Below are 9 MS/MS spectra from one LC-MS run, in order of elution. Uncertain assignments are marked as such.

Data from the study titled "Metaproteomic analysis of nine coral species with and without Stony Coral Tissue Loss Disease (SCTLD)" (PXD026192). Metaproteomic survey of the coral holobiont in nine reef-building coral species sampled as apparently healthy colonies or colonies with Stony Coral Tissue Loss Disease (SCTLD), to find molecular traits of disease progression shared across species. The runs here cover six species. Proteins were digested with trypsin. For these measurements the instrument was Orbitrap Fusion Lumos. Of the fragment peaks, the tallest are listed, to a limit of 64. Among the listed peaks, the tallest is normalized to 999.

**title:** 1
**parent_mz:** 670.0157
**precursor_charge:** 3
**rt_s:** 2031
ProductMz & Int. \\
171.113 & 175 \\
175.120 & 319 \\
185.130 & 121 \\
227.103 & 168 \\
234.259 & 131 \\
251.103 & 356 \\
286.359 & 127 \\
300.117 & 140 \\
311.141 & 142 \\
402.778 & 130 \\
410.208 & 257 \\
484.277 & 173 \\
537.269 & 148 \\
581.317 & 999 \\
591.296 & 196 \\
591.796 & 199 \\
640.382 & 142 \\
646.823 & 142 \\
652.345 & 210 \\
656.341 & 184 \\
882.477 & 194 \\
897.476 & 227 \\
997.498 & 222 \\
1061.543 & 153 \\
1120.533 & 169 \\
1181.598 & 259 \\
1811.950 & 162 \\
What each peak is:
mz,ion
171.113,b2
175.120,y1
227.103,int(EP)
300.117,int(PSD)
581.317,y5
591.296,y11²⁺
591.796,y11²⁺+i
640.382,b7
646.823,y12-H2O²⁺
882.477,y8
997.498,y9
1181.598,y11
Hits:
* AVNKAGVGEPSDSTLPHTAR at M+1, 0.90

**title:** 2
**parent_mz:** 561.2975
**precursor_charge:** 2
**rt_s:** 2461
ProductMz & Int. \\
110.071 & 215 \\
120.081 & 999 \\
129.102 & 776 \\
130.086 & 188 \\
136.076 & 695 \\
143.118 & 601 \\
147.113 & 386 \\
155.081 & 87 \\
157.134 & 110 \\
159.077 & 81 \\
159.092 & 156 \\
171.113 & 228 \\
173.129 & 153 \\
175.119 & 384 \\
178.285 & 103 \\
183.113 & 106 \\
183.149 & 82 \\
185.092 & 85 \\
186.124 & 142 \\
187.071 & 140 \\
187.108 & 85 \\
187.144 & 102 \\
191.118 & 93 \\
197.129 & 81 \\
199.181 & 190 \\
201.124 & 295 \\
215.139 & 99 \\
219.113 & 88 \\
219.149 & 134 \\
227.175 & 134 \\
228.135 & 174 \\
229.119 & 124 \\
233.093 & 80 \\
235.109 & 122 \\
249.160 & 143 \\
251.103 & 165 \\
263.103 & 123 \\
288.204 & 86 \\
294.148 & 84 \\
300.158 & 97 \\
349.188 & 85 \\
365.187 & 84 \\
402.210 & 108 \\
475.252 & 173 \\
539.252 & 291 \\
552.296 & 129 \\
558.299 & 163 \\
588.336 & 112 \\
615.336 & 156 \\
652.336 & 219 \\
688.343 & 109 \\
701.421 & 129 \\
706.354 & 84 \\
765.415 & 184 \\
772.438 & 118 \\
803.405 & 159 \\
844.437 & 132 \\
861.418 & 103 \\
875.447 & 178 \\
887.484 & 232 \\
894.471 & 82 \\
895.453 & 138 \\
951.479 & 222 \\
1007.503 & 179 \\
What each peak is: no ion series assigned
Hits: no reliable match

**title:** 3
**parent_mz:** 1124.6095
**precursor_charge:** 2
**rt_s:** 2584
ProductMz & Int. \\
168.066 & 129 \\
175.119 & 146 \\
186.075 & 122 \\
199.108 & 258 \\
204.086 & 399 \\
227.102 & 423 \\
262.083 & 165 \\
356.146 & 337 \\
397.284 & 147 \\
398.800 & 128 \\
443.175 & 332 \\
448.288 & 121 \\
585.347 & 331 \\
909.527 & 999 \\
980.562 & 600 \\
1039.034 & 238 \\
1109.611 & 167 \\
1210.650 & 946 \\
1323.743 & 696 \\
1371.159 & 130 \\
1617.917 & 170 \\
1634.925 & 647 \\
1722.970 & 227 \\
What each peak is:
mz,ion
175.119,y1
199.108,int(PT)
227.102,int(PE)
356.146,int(PEE)
443.175,int(PEES)
585.347,y5
909.527,y8
980.562,y9
1039.034,y19²⁺
1109.611,y10
1210.650,y11
1323.743,y12
1617.917,y15-NH3
1634.925,y15
Hits:
* VAPEESPTLLTEAPLNPKANR at M+1, 0.90

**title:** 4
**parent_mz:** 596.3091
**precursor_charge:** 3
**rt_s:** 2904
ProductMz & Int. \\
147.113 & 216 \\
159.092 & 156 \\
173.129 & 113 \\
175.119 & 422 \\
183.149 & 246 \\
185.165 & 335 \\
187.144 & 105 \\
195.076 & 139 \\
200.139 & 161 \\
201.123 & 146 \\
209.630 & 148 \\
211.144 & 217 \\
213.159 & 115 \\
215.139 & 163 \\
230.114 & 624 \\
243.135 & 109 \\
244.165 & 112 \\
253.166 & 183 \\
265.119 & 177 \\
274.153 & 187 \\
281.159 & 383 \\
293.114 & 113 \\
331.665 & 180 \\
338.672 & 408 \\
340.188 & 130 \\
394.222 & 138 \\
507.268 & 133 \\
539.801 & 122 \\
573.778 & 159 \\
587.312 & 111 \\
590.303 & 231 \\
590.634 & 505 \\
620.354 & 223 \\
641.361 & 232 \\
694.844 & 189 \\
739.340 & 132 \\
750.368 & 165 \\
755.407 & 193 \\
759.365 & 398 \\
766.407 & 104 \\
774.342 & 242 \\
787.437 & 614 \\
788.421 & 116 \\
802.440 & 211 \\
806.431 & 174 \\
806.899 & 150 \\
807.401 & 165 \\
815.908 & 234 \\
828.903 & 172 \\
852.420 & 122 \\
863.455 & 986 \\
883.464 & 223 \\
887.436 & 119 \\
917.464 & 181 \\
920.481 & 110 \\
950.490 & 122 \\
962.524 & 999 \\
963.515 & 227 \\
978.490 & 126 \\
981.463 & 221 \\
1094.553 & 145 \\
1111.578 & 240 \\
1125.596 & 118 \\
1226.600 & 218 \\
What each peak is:
mz,ion
175.119,y1
209.630,y3²⁺
253.166,b2-NH3
281.159,y4²⁺
338.672,y5²⁺
573.778,y9²⁺
590.303,p-H2O³⁺
590.634,p-NH3³⁺
641.361,b5
694.844,y11²⁺
755.407,b6
759.365,y12²⁺
774.342,y6-NH3
806.899,b13²⁺
807.401,b13²⁺+i
828.903,y13-NH3²⁺
883.464,b7
1094.553,b9-NH3
1111.578,b9
1226.600,b10
Hits:
* IRELENQLDDE(me)SRR, 0.75
* IRELENQLDD(me)ESRR, 0.05

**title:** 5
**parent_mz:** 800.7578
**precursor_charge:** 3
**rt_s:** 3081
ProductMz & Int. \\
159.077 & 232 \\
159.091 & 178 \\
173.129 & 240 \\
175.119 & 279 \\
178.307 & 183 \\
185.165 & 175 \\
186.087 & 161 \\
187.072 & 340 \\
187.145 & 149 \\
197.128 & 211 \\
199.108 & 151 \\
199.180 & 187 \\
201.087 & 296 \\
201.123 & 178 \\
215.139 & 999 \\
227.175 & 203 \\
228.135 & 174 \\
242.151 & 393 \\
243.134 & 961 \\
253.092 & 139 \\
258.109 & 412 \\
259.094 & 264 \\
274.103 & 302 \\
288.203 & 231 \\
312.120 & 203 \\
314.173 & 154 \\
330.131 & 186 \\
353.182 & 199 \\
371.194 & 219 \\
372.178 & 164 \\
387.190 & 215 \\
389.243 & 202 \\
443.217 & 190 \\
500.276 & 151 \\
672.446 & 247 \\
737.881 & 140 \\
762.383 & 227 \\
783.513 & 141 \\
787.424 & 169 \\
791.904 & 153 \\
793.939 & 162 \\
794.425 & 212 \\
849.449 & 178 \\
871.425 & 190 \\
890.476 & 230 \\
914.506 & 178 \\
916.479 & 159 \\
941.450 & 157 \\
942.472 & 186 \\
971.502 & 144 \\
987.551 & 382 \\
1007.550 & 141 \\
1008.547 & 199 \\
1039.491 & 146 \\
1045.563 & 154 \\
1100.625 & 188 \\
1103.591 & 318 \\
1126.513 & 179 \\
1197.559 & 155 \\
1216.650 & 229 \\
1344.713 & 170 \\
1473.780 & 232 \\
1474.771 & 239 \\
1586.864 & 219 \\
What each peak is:
mz,ion
215.139,a2
243.134,b2
312.120,int(EEA-H2O)
314.173,int(AEL)
330.131,int(EEA)
353.182,int(ELQ-H2O)
371.194,int(ELQ)
372.178,b3
389.243,y3
443.217,b4
500.276,y4-NH3
762.383,y6
793.939,y13²⁺
794.425,p-H2O³⁺
849.449,y14-NH3²⁺
890.476,y7
914.506,y15²⁺
1103.591,y9
1473.780,y12
1474.771,y12+i
1586.864,y13
Hits:
* LEEAELQIEQLNVKNMQLEK at M+1, 0.99

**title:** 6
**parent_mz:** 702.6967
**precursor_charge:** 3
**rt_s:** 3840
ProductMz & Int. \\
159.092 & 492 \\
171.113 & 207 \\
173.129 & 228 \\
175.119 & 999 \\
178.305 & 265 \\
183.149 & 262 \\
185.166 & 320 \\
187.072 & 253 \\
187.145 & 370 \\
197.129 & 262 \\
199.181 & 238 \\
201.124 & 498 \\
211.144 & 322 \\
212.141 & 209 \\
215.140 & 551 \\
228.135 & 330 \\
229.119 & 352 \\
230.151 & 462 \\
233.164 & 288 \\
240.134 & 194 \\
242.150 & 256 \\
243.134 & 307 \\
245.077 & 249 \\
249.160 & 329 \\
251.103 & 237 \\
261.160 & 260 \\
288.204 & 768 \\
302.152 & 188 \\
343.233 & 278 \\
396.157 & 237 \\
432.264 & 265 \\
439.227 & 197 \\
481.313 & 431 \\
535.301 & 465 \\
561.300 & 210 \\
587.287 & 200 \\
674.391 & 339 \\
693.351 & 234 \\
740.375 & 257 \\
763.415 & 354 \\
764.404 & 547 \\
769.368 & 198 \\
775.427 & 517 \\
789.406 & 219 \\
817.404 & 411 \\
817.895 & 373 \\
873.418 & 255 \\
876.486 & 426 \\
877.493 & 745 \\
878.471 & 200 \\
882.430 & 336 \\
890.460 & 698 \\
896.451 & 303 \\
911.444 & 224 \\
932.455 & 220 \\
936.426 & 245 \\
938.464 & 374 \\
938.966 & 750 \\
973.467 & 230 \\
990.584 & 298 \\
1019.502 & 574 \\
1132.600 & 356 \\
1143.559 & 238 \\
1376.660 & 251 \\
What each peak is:
mz,ion
212.141,b2-H2O
230.151,b2
343.233,b3
432.264,y3
561.300,y4
674.391,y5
775.427,y6
817.404,y14²⁺
873.418,y7-NH3
890.460,y7
938.464,y16²⁺
938.966,y16²⁺+i
973.467,b9
1019.502,y8
1132.600,y9
1376.660,y11
Hits:
* TKLESGLDELEDTLEREK at M+1, 0.99

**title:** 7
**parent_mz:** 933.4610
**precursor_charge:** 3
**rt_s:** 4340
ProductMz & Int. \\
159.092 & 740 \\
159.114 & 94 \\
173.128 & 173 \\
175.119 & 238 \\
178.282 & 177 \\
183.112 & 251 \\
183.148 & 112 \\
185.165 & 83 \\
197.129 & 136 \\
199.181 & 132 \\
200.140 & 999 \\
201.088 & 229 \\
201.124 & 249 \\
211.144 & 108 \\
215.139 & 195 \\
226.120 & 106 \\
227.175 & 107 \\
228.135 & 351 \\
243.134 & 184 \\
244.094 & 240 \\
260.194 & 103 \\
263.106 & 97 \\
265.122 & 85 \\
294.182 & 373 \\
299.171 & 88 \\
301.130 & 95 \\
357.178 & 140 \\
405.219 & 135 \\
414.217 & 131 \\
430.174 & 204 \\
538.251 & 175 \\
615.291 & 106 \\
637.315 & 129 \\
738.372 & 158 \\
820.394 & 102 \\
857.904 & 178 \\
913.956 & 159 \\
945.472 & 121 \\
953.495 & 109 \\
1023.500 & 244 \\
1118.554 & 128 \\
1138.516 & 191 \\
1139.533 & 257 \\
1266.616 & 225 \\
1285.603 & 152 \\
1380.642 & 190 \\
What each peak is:
mz,ion
159.092,W immonium
173.128,int(VT-CO)
183.112,int(VT-H2O)
200.140,a2
201.088,int(AE)
201.124,int(VT)
215.139,int(EI-CO)
228.135,b2
243.134,int(EI)
244.094,int(NE)
294.182,y2
301.130,int(WN)
357.178,int(NEI)
405.219,y3-H2O
414.217,b3
430.174,int(WNE)
538.251,y4
637.315,y5
738.372,y6
820.394,y7-NH3
913.956,y16²⁺
1023.500,y9
1138.516,y10
1266.616,y11
1380.642,y12
Hits:
* NLWNEIAELADFNKDGEVTVDEFK at M+2, 0.55
* NLWN(deam)EIAELADFNKDGEVTVDEFK at M+1, 0.20
* NLWNEIAELADFN(deam)KDGEVTVDEFK at M+1, 0.15

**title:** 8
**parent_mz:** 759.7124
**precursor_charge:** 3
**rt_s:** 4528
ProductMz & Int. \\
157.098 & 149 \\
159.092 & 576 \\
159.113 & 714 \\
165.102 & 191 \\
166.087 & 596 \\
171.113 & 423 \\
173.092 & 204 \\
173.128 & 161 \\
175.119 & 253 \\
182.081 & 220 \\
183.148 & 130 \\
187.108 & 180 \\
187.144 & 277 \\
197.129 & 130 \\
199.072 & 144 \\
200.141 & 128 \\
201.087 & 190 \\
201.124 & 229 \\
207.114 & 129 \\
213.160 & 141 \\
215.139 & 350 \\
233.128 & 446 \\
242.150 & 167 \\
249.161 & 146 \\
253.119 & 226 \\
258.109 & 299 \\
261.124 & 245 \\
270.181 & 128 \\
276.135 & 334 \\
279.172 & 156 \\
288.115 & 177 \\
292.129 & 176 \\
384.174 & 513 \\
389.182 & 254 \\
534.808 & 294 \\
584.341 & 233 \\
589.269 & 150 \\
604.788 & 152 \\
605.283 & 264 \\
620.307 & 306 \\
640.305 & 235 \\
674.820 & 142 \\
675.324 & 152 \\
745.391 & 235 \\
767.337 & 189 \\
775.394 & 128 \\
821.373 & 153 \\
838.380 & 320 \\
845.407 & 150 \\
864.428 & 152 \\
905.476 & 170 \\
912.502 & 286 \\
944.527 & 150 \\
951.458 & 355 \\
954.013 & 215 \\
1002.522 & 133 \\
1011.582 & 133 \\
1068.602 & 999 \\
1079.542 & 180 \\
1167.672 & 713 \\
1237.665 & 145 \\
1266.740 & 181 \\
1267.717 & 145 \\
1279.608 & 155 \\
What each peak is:
mz,ion
166.087,y1
276.135,b2
279.172,y2
620.307,b6
767.337,b7
838.380,b8
951.458,b9
1279.608,b12
Hits:
* FQSSAVM(ox)ALQEASEAYLVGLF, 0.90

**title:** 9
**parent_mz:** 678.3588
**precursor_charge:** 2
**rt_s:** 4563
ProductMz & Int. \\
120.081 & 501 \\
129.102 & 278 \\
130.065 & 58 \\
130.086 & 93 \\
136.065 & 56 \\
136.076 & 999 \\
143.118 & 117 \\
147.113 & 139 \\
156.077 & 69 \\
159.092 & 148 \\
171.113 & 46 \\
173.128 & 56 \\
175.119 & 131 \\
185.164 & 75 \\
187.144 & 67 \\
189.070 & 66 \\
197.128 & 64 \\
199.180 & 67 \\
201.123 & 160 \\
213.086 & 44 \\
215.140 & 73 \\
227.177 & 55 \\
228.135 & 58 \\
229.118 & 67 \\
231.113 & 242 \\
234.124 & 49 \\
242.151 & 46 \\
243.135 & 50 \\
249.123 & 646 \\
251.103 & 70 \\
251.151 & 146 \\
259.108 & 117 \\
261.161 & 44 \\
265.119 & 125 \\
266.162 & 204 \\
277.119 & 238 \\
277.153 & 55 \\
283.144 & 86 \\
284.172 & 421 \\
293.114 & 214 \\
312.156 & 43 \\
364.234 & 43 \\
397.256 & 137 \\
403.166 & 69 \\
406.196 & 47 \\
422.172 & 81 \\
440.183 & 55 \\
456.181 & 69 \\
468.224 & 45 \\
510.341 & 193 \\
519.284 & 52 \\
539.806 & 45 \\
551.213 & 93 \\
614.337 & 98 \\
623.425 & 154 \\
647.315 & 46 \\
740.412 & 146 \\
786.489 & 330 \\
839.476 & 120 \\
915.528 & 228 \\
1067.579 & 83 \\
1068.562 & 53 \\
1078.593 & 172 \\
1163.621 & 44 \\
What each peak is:
mz,ion
120.081,F immonium
175.119,y1
189.070,b2
403.166,b4
740.412,y6
839.476,y7
1067.579,y9
Hits:
* MGVDIVFASFIR at M+1, 0.75